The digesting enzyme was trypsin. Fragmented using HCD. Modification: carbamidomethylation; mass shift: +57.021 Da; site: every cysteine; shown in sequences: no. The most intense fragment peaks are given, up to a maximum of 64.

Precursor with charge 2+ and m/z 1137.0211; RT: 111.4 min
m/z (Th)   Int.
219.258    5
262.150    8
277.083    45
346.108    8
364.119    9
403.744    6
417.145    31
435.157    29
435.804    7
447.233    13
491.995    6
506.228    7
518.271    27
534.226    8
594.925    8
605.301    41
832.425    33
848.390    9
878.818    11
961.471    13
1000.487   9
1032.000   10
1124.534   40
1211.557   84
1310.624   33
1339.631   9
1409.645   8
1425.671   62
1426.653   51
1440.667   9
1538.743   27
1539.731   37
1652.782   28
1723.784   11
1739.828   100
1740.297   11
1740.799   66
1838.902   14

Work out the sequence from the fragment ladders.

The uncharged mass of the precursor at m/z 1137.0211 (2+) is 2272.028 Da.

The y ions, taken from the C-terminus, build up from water plus a proton (19.018):
y2 262.150: +243.132 = tentatively D + K, or R + S, order unknown
y4 447.233: +185.083 = tentatively A + N, or G + Q, order unknown
y5 518.271: +71.038 = A
y6 605.301: +87.030 = S
y8 832.425: +227.124 = tentatively A + R, or L/I + N, or Q + V, order unknown
y9 961.471: +129.046 = E
y10 1124.534: +163.063 = Y
y11 1211.557: +87.023 = S
y12 1310.624: +99.067 = V
y14 1538.743: +228.119 = tentatively D + L/I, or E + V, order unknown
y15 1652.782: +114.039 = N
y16 1739.828: +87.046 = S
y17 1838.902: +99.074 = V
The gap from the last y ion to the whole peptide (MH+) is 434.13, which corresponds to a stretch of undetermined residues

Series: b; read from: N-terminus; start: a proton (1.007):
b2 277.083: +276.076 = tentatively E + M(+15.99), order unknown
b3 364.119: +87.036 = S
b4 435.157: +71.038 = A
b5 534.226: +99.069 = V
b(n) 848.390: +314.164 = tentatively K + W, order unknown

Across the two ladders, b 848.390 to the complement of y 1538.743: 113.09 = L/I
Across the two ladders, b 848.390 to the complement of y 1310.624: 115.03 = D

Together the steps give [276.076]SAVSNLDVSYE[227.124]SA[185.083][243.132], with each open stretch written as its mass. L is written for L/I.

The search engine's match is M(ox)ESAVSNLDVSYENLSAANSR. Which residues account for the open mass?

276.076 = M(ox)E (calculated 276.078)
227.124 = NL (calculated 227.127)
185.083 = AN (calculated 185.080)
243.132 = SR (calculated 243.133)
Total: 2272.028 Da calculated, 2272.028 Da from the precursor.

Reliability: confident, 99%
Fragment assignments: y2 262.15, b2 277.08, b3-H2O 346.11, b3 364.12, b4-H2O 417.15, b4 435.16, y4 447.23, a5 506.23, y5 518.27, b5 534.23, y6 605.30, y8 832.43, b8 848.39, y9 961.47, y10 1124.53, y11 1211.56, y12 1310.62, y13 1425.67, y14 1538.74, y15 1652.78, y16 1739.83, y17 1838.90